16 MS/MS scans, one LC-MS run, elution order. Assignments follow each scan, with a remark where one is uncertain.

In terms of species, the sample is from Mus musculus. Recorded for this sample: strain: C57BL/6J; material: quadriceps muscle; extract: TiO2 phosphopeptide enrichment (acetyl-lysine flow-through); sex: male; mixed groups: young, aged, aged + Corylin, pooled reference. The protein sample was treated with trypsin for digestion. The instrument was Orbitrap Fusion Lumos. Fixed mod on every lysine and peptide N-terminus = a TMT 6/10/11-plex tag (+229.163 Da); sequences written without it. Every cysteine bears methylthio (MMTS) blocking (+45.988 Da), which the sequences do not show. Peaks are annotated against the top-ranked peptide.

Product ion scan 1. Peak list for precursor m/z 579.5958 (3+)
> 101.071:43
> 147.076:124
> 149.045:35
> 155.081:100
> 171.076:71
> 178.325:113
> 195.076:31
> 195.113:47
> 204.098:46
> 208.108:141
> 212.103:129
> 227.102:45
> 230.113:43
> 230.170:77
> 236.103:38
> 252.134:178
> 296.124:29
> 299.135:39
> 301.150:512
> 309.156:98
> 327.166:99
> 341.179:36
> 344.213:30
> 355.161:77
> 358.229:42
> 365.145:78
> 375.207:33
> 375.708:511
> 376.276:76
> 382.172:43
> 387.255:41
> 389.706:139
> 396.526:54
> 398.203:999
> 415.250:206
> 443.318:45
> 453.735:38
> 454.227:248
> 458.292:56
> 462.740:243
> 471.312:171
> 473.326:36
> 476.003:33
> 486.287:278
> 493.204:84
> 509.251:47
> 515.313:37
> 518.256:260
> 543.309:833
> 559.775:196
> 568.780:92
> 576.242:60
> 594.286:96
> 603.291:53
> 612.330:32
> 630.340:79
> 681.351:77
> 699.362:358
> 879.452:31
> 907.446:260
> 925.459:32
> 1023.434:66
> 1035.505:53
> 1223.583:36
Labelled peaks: y2 at 147.076; y3 at 204.098; y4 at 301.150; y5 at 398.203; b2 at 344.213; b3 at 415.250; b4 at 486.287; b5 at 543.309; b6 at 630.340; b9 at 1023.434; b6-H2O at 612.330; b7-H3PO4 at 699.362; b9-H3PO4 at 925.459; a3 at 387.255; a4 at 458.292; a5 at 515.313; int. PG at 155.081; int. PP at 195.113; int. PGG at 212.103; int. PE at 227.102; int. QT at 230.113; int. PPG at 252.134; int. PPGG at 309.156; int. PEQ at 355.161; imm. Q at 101.071; intact tag at 230.170
Putative peptide: GGAAGSS[+79.9663]PEQTSPPGGA
Assignment confidence: secure, 98%
Close rivals: none in contention

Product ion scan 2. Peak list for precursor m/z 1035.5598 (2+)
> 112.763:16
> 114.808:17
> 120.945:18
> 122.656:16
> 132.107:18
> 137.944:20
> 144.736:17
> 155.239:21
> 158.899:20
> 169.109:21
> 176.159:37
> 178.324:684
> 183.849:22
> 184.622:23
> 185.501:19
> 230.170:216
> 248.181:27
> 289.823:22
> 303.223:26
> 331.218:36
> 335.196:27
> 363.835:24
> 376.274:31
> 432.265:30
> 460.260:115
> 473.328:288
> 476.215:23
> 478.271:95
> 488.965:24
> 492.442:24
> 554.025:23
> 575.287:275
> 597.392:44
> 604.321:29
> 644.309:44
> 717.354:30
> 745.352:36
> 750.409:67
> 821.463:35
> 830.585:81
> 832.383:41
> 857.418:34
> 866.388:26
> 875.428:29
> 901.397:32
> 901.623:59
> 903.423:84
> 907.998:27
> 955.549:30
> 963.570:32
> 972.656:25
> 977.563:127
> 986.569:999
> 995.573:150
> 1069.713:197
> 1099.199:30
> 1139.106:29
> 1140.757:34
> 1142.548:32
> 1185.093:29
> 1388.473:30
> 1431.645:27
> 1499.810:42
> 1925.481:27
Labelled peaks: y1 at 376.274; y2 at 473.328; y3 at 830.585; y4 at 901.623; y5 at 972.656; y6 at 1069.713; y7 at 1140.757; b1 at 331.218; b2 at 460.260; b3 at 575.287; y12-H3PO4++ at 821.463; b4-H3PO4 at 644.309; b5-H3PO4 at 745.352; b6-H3PO4 at 832.383; b7-H3PO4 at 903.423; b10-H3PO4 at 1142.548; b11-H3PO4 at 1499.810; b11-H3PO4++ at 750.409; a1 at 303.223; a2 at 432.265; prec-H3PO4++ at 986.569; int. PAAK at 597.392; intact tag at 230.170
Putative peptide: TEN[+0.9840]S[+79.9663]TSAPAAKPK
Assignment confidence: probable, 90%
Close rivals: none in contention

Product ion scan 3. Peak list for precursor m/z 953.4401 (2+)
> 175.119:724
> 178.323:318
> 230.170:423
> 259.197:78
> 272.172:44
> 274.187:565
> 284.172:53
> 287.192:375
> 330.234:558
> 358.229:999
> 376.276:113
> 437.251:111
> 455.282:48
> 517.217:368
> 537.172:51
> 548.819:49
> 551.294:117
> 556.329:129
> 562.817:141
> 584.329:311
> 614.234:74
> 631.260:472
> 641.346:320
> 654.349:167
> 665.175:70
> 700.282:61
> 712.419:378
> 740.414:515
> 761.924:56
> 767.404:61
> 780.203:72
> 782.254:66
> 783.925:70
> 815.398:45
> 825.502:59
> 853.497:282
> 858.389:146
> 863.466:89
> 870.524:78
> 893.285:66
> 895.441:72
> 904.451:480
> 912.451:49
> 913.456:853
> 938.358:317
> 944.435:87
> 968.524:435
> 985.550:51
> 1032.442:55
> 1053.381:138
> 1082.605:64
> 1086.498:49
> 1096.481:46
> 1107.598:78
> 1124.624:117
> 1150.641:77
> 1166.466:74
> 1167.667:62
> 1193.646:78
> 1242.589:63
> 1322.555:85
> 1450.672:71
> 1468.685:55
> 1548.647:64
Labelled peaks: y1 at 175.119; y2 at 274.187; y3 at 517.217; y4 at 631.260; b1 at 287.192; b2 at 358.229; b3 at 455.282; b4 at 584.329; b5 at 641.346; b6 at 740.414; b7 at 853.497; b8 at 968.524; b9 at 1124.624; b9++ at 562.817; y4-NH3 at 614.234; b9-NH3 at 1107.598; a1 at 259.197; a2 at 330.234; a4 at 556.329; a6 at 712.419; a7 at 825.502; intact tag at 230.170
Putative peptide: GAPEGVIDRCNY[+79.9663]VR as its M+2 isotope
Assignment confidence: probable, 95%
Close rivals: none in contention

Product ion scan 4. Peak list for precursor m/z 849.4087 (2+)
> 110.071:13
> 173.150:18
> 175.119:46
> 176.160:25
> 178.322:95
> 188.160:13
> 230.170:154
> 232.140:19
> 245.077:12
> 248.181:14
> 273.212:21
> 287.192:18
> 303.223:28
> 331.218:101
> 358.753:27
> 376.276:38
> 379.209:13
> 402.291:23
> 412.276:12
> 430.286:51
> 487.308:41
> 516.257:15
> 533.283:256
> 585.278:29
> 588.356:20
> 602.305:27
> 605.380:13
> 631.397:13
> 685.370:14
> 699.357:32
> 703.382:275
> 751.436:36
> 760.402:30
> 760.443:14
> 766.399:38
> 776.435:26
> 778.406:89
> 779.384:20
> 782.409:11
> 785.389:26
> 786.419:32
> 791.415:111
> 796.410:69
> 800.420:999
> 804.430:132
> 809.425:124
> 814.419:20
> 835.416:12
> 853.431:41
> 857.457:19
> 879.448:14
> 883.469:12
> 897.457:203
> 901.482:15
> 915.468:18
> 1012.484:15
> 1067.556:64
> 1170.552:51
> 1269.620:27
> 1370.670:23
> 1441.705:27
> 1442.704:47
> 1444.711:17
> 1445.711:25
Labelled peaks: y1 at 175.119; y2 at 232.140; y3 at 379.209; y5 at 533.283; y8 at 814.419; y9 at 915.468; b1 at 331.218; b2 at 430.286; b3 at 487.308; y5-NH3 at 516.257; y6-H2O at 602.305; y7-H2O at 699.357; y8-H2O at 796.410; y9-H2O at 897.457; y10-H2O at 1012.484; y12-H3PO4 at 1170.552; y13-H3PO4 at 1269.620; b2-H2O at 412.276; b5-H3PO4 at 685.370; b6-H3PO4 at 786.419; b7-H3PO4 at 883.469; b9-H3PO4 at 1067.556; a1 at 303.223; a2 at 402.291; prec-H3PO4++ at 800.420; intact tag at 230.170
Putative peptide: TVGT[+79.9663]N[+0.9840]TPPSPGFGR
Assignment confidence: probable, 90%
Close rivals: none in contention

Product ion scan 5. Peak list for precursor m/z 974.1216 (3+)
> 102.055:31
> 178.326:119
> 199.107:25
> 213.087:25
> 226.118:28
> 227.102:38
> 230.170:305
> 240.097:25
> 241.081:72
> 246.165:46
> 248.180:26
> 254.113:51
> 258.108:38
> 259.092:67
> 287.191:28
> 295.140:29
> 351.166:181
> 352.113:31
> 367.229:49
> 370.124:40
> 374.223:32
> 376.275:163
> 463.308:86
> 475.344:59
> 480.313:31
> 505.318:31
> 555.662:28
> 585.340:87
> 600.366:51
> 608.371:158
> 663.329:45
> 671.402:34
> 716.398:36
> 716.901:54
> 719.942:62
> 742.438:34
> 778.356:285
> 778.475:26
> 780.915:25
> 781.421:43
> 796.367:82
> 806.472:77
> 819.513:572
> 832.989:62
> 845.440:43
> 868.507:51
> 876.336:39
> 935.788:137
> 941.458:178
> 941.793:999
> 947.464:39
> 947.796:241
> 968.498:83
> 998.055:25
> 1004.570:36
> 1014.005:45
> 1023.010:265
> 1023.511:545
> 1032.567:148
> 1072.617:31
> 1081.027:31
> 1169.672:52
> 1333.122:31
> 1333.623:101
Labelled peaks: y1 at 376.275; y2 at 463.308; y3 at 600.366; y4 at 671.402; y5 at 742.438; b1 at 287.191; b2 at 374.223; b6 at 876.336; y15-NH3++ at 1014.005; b5-H3PO4 at 663.329; b6-H3PO4 at 778.356; imm. E at 102.055; intact tag at 230.170
Putative peptide: GSYGS[+79.9663]DPEEEEYRQQLAAHSK as its M+1 isotope
Assignment confidence: uncertain, 60%
Close rivals: GSYGSDPEEEEY[+79.9663]RQQLAAHSK as its M+1 isotope, outside chance, 25%

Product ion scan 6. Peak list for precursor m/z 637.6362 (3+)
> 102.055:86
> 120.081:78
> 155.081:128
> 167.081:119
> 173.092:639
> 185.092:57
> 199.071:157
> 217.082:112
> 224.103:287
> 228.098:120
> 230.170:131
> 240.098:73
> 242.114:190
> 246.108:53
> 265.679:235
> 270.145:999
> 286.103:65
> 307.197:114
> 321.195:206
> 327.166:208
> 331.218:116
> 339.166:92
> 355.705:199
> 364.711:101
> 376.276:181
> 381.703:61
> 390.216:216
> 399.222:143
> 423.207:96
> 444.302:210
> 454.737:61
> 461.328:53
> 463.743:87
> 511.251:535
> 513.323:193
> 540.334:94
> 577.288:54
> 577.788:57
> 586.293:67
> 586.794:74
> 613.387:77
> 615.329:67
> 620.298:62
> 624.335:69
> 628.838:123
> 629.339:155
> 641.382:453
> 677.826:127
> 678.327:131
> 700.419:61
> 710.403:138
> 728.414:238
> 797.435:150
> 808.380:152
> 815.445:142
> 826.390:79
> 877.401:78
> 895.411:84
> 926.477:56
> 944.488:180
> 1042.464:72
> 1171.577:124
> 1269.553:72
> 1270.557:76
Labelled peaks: y2 at 173.092; y3 at 270.145; y4 at 327.166; y6 at 511.251; y7 at 624.335; b1 at 331.218; b2 at 444.302; b5 at 826.390; b7 at 1042.464; y2-H2O at 155.081; b3-H3PO4 at 513.323; b4-H3PO4 at 641.382; b5-H3PO4 at 728.414; b5-H2O at 808.380; b6-H3PO4 at 815.445; b6-H2O at 895.411; b7-H3PO4 at 944.488; b10-H2O at 1269.553; int. PS-H2O at 167.081; int. PS at 185.092; int. SE-H2O at 199.071; int. SE at 217.082; int. PSG-H2O at 224.103; int. SGT-H2O at 228.098; int. PSG at 242.114; int. SGT at 246.108; int. PSGP at 339.166; int. TLPS at 399.222; imm. E at 102.055; intact tag at 230.170; b10-H2O isotope at 1270.557
Putative peptide: TLS[+79.9663]QSSESGTLPSGPPG
Assignment confidence: secure, 99%
Close rivals: none in contention

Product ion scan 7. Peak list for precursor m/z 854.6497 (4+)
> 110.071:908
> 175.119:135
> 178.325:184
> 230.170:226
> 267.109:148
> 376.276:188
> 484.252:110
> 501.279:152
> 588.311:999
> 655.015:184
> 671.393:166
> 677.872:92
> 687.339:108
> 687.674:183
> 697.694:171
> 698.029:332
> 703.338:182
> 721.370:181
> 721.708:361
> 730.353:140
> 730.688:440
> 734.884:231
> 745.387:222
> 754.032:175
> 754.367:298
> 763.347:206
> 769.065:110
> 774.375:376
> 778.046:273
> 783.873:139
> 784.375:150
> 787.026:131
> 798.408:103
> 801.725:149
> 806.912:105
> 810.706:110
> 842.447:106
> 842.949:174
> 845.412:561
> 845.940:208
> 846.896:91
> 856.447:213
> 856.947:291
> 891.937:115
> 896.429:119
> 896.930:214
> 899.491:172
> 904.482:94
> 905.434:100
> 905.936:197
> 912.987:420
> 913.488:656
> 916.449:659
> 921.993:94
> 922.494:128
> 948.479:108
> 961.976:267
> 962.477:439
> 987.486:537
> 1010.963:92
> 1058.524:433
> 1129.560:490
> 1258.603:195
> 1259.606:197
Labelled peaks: y1 at 175.119; y5 at 501.279; y6 at 588.311; y7 at 703.338; y8 at 774.375; y9 at 845.412; y10 at 916.449; y11 at 987.486; y12 at 1058.524; y13 at 1129.560; y14 at 1258.603; b16++ at 1010.963; y5-NH3 at 484.252; b5-H3PO4 at 671.393; b12-H2O++ at 783.873; b15-H3PO4++ at 905.434; b16-H3PO4++ at 961.976; int. HE at 267.109; imm. H at 110.071; intact tag at 230.170; b12-H2O++ isotope at 784.375; b15-H3PO4++ isotope at 905.936; b16-H3PO4++ isotope at 962.477; y14 isotope at 1259.606
Putative peptide: TSLAS[+79.9663]LRSEQSN[+0.9840]GS[+79.9663]VLHEAAAAAADSPAGTR
Assignment confidence: probable, 85%
Close rivals: none in contention

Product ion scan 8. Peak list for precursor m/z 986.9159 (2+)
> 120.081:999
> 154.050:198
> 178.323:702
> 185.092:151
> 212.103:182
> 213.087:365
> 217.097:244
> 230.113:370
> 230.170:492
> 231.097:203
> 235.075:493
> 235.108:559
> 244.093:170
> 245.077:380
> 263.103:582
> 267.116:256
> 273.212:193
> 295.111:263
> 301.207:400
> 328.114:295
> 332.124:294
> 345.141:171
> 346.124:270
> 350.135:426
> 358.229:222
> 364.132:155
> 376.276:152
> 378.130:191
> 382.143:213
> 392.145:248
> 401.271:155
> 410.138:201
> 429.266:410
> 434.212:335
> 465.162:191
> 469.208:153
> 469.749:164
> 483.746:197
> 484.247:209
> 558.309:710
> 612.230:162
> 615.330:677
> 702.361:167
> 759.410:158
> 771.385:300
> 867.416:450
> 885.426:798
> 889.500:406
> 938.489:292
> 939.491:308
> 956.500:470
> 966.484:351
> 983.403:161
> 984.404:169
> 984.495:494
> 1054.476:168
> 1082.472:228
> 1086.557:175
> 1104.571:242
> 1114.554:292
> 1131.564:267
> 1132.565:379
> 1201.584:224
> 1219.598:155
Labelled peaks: b1 at 301.207; b2 at 358.229; b3 at 429.266; b4 at 558.309; b5 at 615.330; b6 at 702.361; b8 at 983.403; b9 at 1082.472; y2-H2O at 230.113; y2-NH3 at 231.097; y3-H2O at 345.141; y3-NH3 at 346.124; b7-H3PO4 at 771.385; b8-H3PO4 at 885.426; b9-H3PO4 at 984.495; b10-H3PO4 at 1131.564; a1 at 273.212; a3 at 401.271; a9 at 1054.476; int. FSM[+15.9949]-H2O at 364.132; int. FSM[+15.9949] at 382.143; int. M[+15.9949]FD at 410.138; imm. F at 120.081; intact tag at 230.170; b8 isotope at 984.404
Putative peptide: AGAEGSS[+79.9663]NVFSM[+15.9949]FDQT
Assignment confidence: favoured, 70%
Close rivals: none in contention

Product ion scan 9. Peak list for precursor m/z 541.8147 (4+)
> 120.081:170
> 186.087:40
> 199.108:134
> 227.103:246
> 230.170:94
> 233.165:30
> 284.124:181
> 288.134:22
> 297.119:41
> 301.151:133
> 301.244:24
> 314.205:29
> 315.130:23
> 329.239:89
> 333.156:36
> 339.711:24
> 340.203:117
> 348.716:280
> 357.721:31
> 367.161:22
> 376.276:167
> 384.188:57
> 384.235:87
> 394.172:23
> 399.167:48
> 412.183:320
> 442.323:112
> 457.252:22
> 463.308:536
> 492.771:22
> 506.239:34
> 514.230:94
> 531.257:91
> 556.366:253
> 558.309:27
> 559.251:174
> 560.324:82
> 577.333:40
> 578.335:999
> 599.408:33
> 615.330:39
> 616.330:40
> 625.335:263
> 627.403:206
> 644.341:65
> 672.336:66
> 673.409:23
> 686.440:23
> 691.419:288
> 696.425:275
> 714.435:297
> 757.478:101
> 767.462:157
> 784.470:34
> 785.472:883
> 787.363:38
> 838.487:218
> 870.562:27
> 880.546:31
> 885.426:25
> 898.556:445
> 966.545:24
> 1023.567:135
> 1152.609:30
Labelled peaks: y1 at 376.276; y2 at 463.308; y3 at 578.335; y4 at 691.419; b1 at 329.239; b2 at 442.323; b3 at 556.366; b4 at 627.403; b5 at 714.435; b6 at 785.472; b7 at 898.556; y3-H2O at 560.324; y4-H2O at 673.409; b5-H2O at 696.425; b6-H2O at 767.462; b7-H2O at 880.546; a1 at 301.244; a4 at 599.408; a5 at 686.440; a6 at 757.478; a7 at 870.562; int. NA at 186.087; int. PE-CO at 199.108; int. PE at 227.103; int. PEG at 284.124; int. EGQ-H2O at 297.119; int. EGQ at 315.130; int. PEGQ at 412.183; intact tag at 230.170
Putative peptide: VLNASAIPEGQYIDSK as its M+1 isotope
Assignment confidence: probable, 90%
Close rivals: none in contention

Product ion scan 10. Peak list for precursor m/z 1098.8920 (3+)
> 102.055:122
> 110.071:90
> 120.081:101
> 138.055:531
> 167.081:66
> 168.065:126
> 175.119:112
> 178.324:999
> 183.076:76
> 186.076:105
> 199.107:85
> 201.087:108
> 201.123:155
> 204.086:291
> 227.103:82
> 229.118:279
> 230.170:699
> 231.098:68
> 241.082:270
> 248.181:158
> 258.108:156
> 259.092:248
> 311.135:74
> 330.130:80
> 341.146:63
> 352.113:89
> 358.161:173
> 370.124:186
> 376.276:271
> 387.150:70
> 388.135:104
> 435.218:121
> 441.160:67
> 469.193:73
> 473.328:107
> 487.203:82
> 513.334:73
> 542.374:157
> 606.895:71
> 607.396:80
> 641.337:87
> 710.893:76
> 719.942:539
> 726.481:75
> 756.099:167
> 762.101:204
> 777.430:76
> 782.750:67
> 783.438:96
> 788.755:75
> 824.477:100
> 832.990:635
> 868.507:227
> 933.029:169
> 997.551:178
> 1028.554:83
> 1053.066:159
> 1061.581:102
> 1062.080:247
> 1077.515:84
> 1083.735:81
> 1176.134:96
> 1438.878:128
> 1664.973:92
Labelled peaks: y1 at 376.276; y2 at 473.328; y4 at 726.481; y5 at 1083.735; y5++ at 542.374; y6++ at 606.895; y8 at 1438.878; y8++ at 719.942; y10 at 1664.973; y10++ at 832.990; y11++ at 868.507; y12++ at 933.029; y13++ at 997.551; y14++ at 1061.581; y10-NH3++ at 824.477; y14-NH3++ at 1053.066; int. EEA at 330.130; int. EEV at 358.161; int. EEE-H2O at 370.124; int. QEE at 387.150; int. EEE at 388.135; int. EEEV at 487.203; imm. E at 102.055; intact tag at 230.170; y6++ isotope at 607.396; y14++ isotope at 1062.080
Putative peptide: EEAQEEEVQEEAPEPEEKPRPK
Assignment confidence: secure, 99%
Close rivals: none in contention

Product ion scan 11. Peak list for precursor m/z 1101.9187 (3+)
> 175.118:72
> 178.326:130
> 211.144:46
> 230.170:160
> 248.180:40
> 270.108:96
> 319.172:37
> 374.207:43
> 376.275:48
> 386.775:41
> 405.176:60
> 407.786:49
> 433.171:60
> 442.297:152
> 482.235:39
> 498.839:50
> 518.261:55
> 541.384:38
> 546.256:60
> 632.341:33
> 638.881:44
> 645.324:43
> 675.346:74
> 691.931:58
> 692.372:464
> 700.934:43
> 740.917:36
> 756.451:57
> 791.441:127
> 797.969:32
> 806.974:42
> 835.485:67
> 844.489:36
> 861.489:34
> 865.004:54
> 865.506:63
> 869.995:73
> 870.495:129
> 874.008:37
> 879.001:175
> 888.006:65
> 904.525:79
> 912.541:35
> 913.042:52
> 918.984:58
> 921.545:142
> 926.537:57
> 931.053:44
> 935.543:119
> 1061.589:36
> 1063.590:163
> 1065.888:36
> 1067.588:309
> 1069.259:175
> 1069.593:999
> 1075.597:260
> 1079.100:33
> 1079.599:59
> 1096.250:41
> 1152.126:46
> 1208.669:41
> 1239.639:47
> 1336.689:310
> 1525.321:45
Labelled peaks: y1 at 175.118; y3 at 319.172; y4 at 482.235; y6 at 692.372; y7 at 791.441; y8 at 904.525; y9 at 1067.588; b3++ at 407.786; b9++ at 740.917; y6-NH3 at 675.346; b4-H3PO4++ at 442.297; b5-H3PO4++ at 498.839; b7-H2O++ at 638.881; b9-H3PO4++ at 691.931; b10-H3PO4++ at 756.451; b11-H3PO4++ at 806.974; b12-H3PO4++ at 835.485; b13-H3PO4++ at 879.001; b13-H2O++ at 918.984; b14-H3PO4++ at 935.543; b17-H3PO4++ at 1069.593; int. LP at 211.144; int. PIY at 374.207; int. PIYSG at 518.261; intact tag at 230.170
Putative peptide: AKRS[+79.9663]LLSGEETGSLPGNYLVPIYSGR as its M+1 isotope
Assignment confidence: probable, 95%
Close rivals: none in contention

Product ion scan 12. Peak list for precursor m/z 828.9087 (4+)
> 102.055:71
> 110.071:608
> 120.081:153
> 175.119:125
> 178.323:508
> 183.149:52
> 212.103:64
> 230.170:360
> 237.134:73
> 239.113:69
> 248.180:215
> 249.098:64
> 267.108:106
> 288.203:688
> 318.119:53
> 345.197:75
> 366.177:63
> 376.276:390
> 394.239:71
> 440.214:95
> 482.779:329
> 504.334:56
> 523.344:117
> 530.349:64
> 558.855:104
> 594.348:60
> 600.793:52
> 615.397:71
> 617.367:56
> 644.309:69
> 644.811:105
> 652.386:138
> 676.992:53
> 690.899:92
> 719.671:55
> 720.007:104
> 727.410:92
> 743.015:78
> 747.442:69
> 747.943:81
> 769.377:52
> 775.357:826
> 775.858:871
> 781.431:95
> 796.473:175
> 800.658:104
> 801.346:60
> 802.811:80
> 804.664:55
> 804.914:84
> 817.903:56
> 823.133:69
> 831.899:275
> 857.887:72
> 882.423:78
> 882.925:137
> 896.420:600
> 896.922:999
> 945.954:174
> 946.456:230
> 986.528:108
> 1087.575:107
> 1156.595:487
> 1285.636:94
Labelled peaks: y1 at 175.119; y2 at 288.203; y6 at 727.410; y9 at 986.528; y10 at 1087.575; y11 at 1156.595; y12 at 1285.636; b1 at 345.197; b4++ at 482.779; b6++ at 600.793; b7++ at 644.309; b9++ at 775.357; b10++ at 831.899; b11++ at 896.420; b12++ at 945.954; b14+++ at 719.671; int. PN at 212.103; int. VH at 237.134; int. HE-CO at 239.113; int. HE-H2O at 249.098; int. HE at 267.108; int. EVH at 366.177; int. PNID at 440.214; imm. E at 102.055; imm. H at 110.071; imm. F at 120.081; intact tag at 230.170; b7++ isotope at 644.811; b14+++ isotope at 720.007; b9++ isotope at 775.858; b11++ isotope at 896.922; b12++ isotope at 946.456
Putative peptide: DKFDSCSFDLEVHES[-18.0106]TGTTPNIDIR
Assignment confidence: probable, 85%
Close rivals: none in contention

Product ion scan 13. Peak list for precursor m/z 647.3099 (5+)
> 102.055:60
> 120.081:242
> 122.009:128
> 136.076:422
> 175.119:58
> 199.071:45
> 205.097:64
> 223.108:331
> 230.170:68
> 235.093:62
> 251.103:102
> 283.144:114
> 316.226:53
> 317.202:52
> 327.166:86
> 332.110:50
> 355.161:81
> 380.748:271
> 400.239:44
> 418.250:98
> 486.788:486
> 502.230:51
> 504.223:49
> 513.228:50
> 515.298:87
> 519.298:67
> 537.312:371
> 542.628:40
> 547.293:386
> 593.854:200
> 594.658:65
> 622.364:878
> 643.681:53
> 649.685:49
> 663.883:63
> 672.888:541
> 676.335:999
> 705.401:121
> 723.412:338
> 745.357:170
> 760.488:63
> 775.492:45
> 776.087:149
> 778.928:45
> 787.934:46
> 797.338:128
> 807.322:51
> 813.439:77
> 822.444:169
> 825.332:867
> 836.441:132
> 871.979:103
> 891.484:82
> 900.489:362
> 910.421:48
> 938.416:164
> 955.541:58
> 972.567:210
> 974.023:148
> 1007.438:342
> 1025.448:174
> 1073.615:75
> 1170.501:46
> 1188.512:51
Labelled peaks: y1 at 175.119; y3++ at 316.226; y4 at 760.488; y4++ at 380.748; y6 at 972.567; y6++ at 486.788; y7 at 1073.615; y7++ at 537.312; y8++ at 593.854; y9++ at 622.364; y10++ at 672.888; b1 at 317.202; b2 at 418.250; b3 at 547.293; b4 at 676.335; b5 at 825.332; b6 at 938.416; b7 at 1025.448; b8 at 1188.512; y6-NH3 at 955.541; y10-H2O++ at 663.883; y12-H3PO4++ at 778.928; y13-H3PO4++ at 822.444; y14-H3PO4++ at 871.979; y15-H3PO4++ at 900.489; y16-H3PO4++ at 974.023; b2-H2O at 400.239; b5-H2O at 807.322; b7-H2O at 1007.438; b8-H2O at 1170.501; a3 at 519.298; a5 at 797.338; a6 at 910.421; int. FG at 205.097; int. SY-CO at 223.108; int. SY at 251.103; imm. E at 102.055; imm. F at 120.081; imm. Y at 136.076; intact tag at 230.170
Putative peptide: STEECLSYFGVSET[+79.9663]TGLTPDQ[+0.9840]VKR
Assignment confidence: probable, 90%
Close rivals: none in contention

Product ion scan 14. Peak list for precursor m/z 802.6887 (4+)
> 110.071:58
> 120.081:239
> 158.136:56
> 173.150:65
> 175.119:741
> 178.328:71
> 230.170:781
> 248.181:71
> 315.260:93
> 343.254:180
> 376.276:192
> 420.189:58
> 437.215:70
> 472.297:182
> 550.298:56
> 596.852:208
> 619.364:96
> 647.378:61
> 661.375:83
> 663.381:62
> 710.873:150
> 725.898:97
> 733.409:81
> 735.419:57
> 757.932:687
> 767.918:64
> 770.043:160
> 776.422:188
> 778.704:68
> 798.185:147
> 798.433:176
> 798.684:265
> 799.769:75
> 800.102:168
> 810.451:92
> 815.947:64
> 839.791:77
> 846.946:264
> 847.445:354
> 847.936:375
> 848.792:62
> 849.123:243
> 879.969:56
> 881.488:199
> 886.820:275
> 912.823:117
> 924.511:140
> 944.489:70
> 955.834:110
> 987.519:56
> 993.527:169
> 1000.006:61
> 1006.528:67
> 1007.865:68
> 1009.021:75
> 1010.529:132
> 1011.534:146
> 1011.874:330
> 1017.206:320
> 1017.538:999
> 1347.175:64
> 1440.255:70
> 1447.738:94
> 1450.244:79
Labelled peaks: y1 at 175.119; y3 at 437.215; y4 at 550.298; y5 at 663.381; y6 at 810.451; y7 at 881.488; y8 at 1010.529; y10++ at 757.932; y12++ at 879.969; b1 at 343.254; b2 at 472.297; b3 at 619.364; b6++ at 596.852; b10++ at 846.946; b14+++ at 799.769; b15+++ at 848.792; y3-NH3 at 420.189; a1 at 315.260; prec-NH3++++ at 798.185; imm. F at 120.081; intact tag at 230.170; prec-NH3++++ isotope at 798.433; prec-NH3++++ 2nd isotope at 798.684; b14+++ isotope at 800.102; b10++ isotope at 847.445; b15+++ isotope at 849.123; y8 isotope at 1011.534
Putative peptide: IEFSKEQQEDFKEAFLLFDR as its M+1 isotope
Assignment confidence: favoured, 65%
Close rivals: IEFSKEQ[+0.9840]QEDFKEAFLLFDR, outside chance, 10%; IEFSKEQQ[+0.9840]EDFKEAFLLFDR, outside chance, 10%

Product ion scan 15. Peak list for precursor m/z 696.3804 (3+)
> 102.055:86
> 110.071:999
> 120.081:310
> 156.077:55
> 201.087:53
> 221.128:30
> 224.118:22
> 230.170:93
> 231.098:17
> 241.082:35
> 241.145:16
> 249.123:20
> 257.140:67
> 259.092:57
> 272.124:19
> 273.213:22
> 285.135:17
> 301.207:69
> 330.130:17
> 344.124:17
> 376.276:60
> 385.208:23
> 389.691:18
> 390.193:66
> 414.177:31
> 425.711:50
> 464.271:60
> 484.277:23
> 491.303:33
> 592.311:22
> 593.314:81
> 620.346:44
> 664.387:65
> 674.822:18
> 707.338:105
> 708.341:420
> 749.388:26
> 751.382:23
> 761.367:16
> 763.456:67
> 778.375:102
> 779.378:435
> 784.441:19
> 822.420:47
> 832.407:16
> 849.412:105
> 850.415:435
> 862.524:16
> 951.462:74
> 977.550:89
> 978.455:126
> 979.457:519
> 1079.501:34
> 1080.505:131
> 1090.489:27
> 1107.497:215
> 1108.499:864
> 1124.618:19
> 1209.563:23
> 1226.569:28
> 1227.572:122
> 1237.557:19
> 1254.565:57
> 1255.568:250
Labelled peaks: y1 at 376.276; y2 at 491.303; y3 at 620.346; y4 at 749.388; y12++ at 822.420; b4 at 664.387; b5 at 763.456; b6 at 862.524; b7 at 977.550; b8 at 1124.618; imm. E at 102.055; imm. F at 120.081; intact tag at 230.170
Putative peptide: ITGYVVDFLTEEN[+0.9840]K
Assignment confidence: probable, 90%
Close rivals: none in contention

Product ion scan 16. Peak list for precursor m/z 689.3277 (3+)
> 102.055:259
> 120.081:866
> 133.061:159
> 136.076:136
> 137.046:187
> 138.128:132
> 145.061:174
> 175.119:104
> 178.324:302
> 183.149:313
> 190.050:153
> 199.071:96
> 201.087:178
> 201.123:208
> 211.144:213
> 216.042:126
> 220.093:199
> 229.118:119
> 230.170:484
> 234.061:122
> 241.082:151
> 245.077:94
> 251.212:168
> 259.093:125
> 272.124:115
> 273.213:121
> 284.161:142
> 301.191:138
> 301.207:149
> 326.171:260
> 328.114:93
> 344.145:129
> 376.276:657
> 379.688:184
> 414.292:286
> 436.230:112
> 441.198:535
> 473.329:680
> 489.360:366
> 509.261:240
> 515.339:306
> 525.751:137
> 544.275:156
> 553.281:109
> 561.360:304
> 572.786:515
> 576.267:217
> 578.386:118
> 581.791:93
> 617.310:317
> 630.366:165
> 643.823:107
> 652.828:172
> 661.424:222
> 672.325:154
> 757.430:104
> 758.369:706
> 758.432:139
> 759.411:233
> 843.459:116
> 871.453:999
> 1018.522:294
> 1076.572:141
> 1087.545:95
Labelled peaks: y2 at 133.061; y3 at 220.093; b3 at 515.339; b4 at 758.369; b5 at 871.453; b6 at 1018.522; b7-H2O at 1087.545; a5 at 843.459; int. AAE at 272.124; imm. E at 102.055; imm. F at 120.081; imm. Y at 136.076; imm. Y(ph) at 216.042; intact tag at 230.170
Putative peptide: TLAY[+79.9663]LFSGAAAAAEAESGG
Assignment confidence: probable, 90%
Close rivals: none in contention